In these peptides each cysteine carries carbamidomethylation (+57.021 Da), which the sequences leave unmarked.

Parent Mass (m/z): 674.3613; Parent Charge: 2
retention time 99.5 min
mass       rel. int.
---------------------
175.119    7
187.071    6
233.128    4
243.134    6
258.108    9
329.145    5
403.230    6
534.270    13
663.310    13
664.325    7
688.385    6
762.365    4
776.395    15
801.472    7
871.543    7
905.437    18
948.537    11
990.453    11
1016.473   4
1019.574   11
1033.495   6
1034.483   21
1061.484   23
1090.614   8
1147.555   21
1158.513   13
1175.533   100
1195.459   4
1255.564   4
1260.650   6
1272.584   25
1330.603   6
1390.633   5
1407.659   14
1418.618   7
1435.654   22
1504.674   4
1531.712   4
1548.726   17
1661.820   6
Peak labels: [(187.071, "b2"), (258.108, "b3"), (329.145, "b4"), (688.385, "y6"), (801.472, "y7"), (948.537, "y8"), (1019.574, "y9"), (1090.614, "y10")]
Sequences that fit:
- DAAAAFLALEEVK	highly likely, 90%
Formula: C61H98N14O20; Precursor mass error: -0.1 ppm; Explained intensity: 13%; Backbone bonds with an ion: 6 of 12; Order not shown by the fragments: D1-A2, A8-K13

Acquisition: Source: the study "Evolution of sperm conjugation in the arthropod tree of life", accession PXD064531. Spermatostyles microdissected from seminal vesicles, sperm removed, solubilised in Laemmli buffer, separated by SDS-PAGE into 4 slices, in-gel trypsin digestion; nanoLC C18 90 min gradient on Orbitrap Fusion Lumos, data-dependent top-20 CID MS/MS. Sample details: organism: Cuerna striata; material: spermatostyles (pooled from several males); extract: SDS-PAGE gel slice, in-gel tryptic digest; fraction: gel slice 2. Proteins were subjected to digestion with trypsin. The peptides were measured on Orbitrap Fusion Lumos.